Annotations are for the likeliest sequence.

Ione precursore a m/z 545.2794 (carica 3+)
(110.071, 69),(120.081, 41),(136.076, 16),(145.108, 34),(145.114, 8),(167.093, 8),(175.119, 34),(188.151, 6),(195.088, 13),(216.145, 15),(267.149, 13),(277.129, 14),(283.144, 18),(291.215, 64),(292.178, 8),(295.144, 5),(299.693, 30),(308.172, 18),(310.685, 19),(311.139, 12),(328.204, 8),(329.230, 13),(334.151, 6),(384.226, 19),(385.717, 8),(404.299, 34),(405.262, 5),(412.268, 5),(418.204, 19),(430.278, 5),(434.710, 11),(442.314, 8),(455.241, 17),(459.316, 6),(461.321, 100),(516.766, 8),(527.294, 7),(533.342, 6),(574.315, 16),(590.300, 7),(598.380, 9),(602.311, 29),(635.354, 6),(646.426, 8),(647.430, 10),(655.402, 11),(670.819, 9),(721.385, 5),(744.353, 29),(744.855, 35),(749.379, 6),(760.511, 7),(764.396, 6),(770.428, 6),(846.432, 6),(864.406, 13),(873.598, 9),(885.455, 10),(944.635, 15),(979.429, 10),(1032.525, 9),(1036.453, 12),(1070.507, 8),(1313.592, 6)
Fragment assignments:
| m/z | ion |
|---|---|
| 110.07 | imm. H |
| 120.08 | imm. F |
| 136.08 | imm. Y |
| 145.11 | intact tag |
| 167.09 | int(GH-CO) |
| 195.09 | int(GH) |
| 267.15 | int(FF-CO) |
| 291.22 | y1+ |
| 295.14 | int(FF) |
| 299.69 | y4++ |
| 308.17 | b1+ |
| 328.20 | y5++ |
| 385.72 | y6++ |
| 404.30 | y2+ |
| 455.24 | b2+ |
| 461.32 | y3+ |
| 516.77 | y8++ |
| 574.32 | a3+ |
| 590.30 | y9++ |
| 598.38 | y4+ |
| 602.31 | b3+ |
| 655.40 | y5+ |
| 721.39 | a4+ |
| 749.38 | b4+ |
| 770.43 | y6+ |
| 864.41 | b5+ |
| 885.46 | y7+ |
| 979.43 | b6+ |
| 1032.53 | y8+ |
| 1036.45 | b7+ |
Best hit: [iTRAQ4plex]-YFFFDDGHGLK[iTRAQ4plex] [99%]
Chemical formula: C74[13C]6H108N16[15N]2O19
Calculated monoisotopic mass: 1632.8180 Da
Precursor mass error: -1.0 ppm
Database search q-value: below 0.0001
Observed mass: 1632.816 Da

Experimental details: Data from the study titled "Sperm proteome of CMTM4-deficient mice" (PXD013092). Derived from Mus musculus. Sample conditions: material: sperm; itraq mix: Cmtm4 knockout and wild type. Protease: trypsin. Spectrometer: Q Exactive.